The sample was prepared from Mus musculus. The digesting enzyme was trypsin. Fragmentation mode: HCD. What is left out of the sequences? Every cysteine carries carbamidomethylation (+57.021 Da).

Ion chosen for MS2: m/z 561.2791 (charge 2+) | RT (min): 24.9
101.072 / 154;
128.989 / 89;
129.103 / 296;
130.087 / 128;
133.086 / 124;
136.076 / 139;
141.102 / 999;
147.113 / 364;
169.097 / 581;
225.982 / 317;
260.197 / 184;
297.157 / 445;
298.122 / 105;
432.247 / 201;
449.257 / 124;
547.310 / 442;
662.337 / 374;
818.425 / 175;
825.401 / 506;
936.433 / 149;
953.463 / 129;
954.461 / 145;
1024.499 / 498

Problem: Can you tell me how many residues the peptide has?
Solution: 10 residues long.

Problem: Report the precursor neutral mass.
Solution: That works out to 1120.544 Da: (m/z − 1.00728) × 2.

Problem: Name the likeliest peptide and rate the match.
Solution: PAQYDASELK (firm, 99%)

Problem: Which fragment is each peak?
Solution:
141.10: a2
169.10: b2
825.40: y7
1024.50: y9
297.16: b3
547.31: y5
662.34: y6
147.11: y1
129.10: y1-H2O
260.20: y2
101.07: imm(Q)
936.43: y8-NH3
954.46: y8 iso1
136.08: imm(Y)
953.46: y8
130.09: y1-NH3

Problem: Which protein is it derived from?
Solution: Annexin A2 (Anxa2, P07356), residues 106 to 115.

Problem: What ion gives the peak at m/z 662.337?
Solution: The identity of the m/z 662.337 peak is y6: the last 6 residues (DASELK), charge 1+.

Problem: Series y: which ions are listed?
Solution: y1, y2, y5, y6, y7, y8 and y9.

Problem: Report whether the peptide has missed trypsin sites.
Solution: The peptide contains none.